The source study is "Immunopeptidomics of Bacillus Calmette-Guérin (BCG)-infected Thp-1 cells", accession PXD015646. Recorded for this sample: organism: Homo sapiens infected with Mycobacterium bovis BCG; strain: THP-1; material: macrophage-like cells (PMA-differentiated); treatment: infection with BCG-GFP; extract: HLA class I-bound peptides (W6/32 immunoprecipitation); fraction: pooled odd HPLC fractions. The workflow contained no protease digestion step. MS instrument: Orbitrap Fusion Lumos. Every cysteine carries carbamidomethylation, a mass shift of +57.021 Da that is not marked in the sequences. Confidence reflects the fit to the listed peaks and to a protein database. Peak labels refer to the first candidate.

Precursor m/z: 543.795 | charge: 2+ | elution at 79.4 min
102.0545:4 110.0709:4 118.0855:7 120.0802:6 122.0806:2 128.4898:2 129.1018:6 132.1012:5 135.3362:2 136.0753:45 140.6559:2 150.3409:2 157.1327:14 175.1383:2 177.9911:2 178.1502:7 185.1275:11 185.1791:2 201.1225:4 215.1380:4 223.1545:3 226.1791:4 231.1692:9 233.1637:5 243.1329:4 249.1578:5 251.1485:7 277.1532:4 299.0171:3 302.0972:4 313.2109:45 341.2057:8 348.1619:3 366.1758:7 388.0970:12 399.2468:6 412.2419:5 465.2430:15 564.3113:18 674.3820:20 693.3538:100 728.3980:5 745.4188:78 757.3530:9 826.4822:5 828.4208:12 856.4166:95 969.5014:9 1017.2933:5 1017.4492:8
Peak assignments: y1 +V = 118.0855, y2 +L = 231.1692, b2 +HL = 251.1485, b3 +D = 366.1758, b4 +V = 465.2430, b5 +V = 564.3113, b6 +E = 693.3538, b7 +Y = 856.4166, b8 +L = 969.5014, b3-H2O = 348.1619, a2 = 223.1545, a7 = 828.4208, int(YL-CO) = 249.1578, int(YL) = 277.1532, imm E = 102.0545, imm H = 110.0709, imm Y = 136.0753
Proposed sequence: HLDVVEYLV [99%]
Modifications: none
Chemical formula: C51H79N11O15
Calculated mass: 1085.5757 Da
Intensity explained: 54%
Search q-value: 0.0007
Precursor neutral mass: 1085.575 Da
Residues whose order the peaks leave open: H1-L2